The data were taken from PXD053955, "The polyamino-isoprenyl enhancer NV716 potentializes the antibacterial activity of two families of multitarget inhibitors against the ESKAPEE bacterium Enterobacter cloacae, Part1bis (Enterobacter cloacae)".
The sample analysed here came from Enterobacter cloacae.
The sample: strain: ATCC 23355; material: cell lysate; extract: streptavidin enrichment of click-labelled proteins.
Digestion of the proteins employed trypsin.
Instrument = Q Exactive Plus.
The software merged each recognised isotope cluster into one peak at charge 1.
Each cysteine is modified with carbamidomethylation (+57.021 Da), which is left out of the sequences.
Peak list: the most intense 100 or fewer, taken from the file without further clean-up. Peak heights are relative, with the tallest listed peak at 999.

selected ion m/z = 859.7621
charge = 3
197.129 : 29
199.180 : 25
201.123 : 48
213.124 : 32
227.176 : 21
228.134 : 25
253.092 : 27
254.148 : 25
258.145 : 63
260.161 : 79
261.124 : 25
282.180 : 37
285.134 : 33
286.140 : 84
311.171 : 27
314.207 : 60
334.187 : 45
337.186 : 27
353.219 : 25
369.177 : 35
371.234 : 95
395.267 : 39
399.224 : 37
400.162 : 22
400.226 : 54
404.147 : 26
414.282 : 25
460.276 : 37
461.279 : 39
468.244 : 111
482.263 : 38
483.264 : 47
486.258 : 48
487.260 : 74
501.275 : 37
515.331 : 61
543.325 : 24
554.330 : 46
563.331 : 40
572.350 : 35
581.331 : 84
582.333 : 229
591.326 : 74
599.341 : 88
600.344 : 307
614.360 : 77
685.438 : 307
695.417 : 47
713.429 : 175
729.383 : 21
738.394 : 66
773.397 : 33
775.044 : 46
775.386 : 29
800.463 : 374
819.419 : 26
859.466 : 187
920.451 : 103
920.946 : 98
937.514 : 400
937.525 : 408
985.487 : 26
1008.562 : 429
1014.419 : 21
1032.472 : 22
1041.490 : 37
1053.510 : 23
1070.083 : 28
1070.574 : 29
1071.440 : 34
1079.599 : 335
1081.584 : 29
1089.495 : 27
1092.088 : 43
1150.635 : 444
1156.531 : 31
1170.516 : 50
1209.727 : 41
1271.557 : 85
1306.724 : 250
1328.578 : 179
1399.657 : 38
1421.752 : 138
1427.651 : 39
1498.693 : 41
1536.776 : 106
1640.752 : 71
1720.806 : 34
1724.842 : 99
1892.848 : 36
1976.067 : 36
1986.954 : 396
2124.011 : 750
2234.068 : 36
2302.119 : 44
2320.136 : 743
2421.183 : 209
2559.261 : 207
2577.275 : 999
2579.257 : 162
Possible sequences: {"GVTPVHFDSTN[Deamidated]DGVAAAHDAVNLLR": "99%"}
Mods: deamidation on N11
Molecular formula: C111H173N33O38
Monoisotopic mass: 2576.2619 Da
Mass error: +1.0 ppm
Matched intensity: 66%
Bonds covered: 17 of 24
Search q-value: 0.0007
Residues the ladder does not order: G1-V2, P4-V5, D8-S9, A20-V21, N22-R25
Peak labels: y4 515.33 | y6 685.44 | y7 800.46 | y8 937.53 | y9 1008.56 | y10 1079.60 | y11 1150.64 | y13 1306.72 | y14 1421.75 | y15 1536.78 | y16^2 819.42 | y18^2 920.45 | y19 1986.95 | y20 2124.01 | y22 2320.14 | y23 2421.18 | b3 258.15 | b6 591.33 | b7 738.39 | b11 1156.53 | b12 1271.56 | b13 1328.58 | b14 1427.65 | b15 1498.69 | b17 1640.75 | b19 1892.85 | y20-18^2 1053.51 | y22-18 2302.12 | b4-18 337.19 | a6 563.33 | a14 1399.66 | parent 2577.28 | int PV 197.13 | int LL-28 199.18 | int VT 201.12 | int LL 227.18 | int NL 228.13 | int HD 253.09 | int HF 285.13 | int DAV 286.14 | int PVH 334.19 | int HFD 400.16 | y18^2 13C 920.95